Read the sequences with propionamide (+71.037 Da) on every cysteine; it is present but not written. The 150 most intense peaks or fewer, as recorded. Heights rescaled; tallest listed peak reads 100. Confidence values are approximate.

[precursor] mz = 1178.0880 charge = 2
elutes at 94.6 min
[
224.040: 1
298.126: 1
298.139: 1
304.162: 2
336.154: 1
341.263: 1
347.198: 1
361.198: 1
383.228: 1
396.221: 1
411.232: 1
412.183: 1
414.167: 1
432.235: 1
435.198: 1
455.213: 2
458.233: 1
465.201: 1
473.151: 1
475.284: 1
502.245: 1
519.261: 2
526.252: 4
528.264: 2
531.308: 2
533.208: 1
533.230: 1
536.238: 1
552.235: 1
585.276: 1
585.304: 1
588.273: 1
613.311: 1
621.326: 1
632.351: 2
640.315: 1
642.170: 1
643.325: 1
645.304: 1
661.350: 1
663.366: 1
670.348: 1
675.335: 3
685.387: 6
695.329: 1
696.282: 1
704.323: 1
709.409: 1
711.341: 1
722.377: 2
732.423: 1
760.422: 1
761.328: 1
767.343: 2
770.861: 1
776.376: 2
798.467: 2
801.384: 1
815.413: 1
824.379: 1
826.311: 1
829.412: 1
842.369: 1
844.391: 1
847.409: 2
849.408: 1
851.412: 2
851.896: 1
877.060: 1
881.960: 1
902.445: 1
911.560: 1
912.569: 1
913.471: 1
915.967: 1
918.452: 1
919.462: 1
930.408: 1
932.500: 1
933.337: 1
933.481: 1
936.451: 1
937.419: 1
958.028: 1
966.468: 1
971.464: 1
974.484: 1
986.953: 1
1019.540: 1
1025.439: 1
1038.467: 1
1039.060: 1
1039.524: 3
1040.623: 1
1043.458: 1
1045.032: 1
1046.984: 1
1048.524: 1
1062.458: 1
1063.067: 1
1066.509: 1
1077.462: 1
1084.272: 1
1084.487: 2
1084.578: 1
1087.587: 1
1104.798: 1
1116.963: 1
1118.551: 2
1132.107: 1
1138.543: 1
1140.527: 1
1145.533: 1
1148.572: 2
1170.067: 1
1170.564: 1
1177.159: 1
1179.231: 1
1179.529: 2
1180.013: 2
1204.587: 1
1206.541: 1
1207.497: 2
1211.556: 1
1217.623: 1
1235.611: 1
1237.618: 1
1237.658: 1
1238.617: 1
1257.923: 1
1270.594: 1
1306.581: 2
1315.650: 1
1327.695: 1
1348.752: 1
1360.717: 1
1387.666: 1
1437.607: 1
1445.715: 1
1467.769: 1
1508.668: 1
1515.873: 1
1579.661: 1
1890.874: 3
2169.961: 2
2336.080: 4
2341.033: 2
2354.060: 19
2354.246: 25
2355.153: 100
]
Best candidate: APEIDPVECLVADNSVTVAWR
Confidence in the match: 90%
Other candidates: none
Modified residues: only the fixed ones; Molecular formula: C103H163N27O34S; Calculated mass: 2354.1576 Da; Bond coverage: 11 of 20; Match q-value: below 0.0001; Protein's organism: Homo sapiens; Precursor neutral mass: 2354.161 Da; Order taken from the database: A1-E3, I4-D5, P6-V7, C9-L10, A12-D13, N14-V16, W20-R21
Fragment assignments: b3 298.139, y2 361.198, y3 432.235, b5 526.252, y4 531.308, y5 632.351, b7 722.377, b8 851.412, y8 932.500, y10 1118.551, b10 1138.543, y11 1217.623, b11 1237.618, b11 13C 1238.617, precursor 2355.153

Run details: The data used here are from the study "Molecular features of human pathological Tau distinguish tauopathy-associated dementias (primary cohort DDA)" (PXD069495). This sample is of Homo sapiens origin. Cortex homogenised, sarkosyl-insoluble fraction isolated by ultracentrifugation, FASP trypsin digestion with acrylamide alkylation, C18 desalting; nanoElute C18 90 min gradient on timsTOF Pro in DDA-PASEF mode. The sample: material: cerebral cortex; clinical group: chronic traumatic encephalopathy; extract: sarkosyl-insoluble fraction. For digestion, trypsin was used. Spectra were acquired on timsTOF Pro.